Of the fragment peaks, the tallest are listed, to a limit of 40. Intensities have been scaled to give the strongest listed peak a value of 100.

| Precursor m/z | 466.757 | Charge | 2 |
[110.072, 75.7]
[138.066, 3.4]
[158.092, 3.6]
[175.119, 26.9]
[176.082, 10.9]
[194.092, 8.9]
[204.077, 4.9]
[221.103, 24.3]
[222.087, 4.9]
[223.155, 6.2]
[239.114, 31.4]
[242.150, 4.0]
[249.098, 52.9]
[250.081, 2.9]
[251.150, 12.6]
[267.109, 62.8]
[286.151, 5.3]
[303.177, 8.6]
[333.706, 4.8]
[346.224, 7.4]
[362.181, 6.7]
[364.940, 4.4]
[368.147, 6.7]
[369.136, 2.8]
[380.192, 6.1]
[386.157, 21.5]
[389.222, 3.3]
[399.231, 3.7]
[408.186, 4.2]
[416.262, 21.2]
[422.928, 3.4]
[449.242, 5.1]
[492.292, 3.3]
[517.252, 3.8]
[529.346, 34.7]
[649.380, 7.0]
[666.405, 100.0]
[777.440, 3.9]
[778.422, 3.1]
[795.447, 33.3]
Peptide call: HEHLLQR (99%)
Cleavages seen: 6 of 6; Taxon: Homo sapiens; Precursor neutral mass: 931.499 Da; Residues the ladder does not order: none
Peak assignments:
666.405,y5
110.072,Imm-H
267.109,b2
249.098,b2-H2O
529.346,y4
795.447,y6
239.114,a2
175.119,y1
386.157,b3-H2O
416.262,y3
251.150,internal HL
303.177,y2
649.380,y5-NH3
362.181,internal EHL-H2O
223.155,internal HL-CO
380.192,internal EHL
286.151,y2-NH3
333.706,y5²⁺
242.150,internal LQ
777.440,y6-H2O
517.252,b4
399.231,y3-NH3
158.092,y1-NH3
492.292,internal HLLQ
389.222,y6-H2O²⁺
778.422,y6-NH3

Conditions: The sample was sourced from Homo sapiens. Fragmentation type: HCD.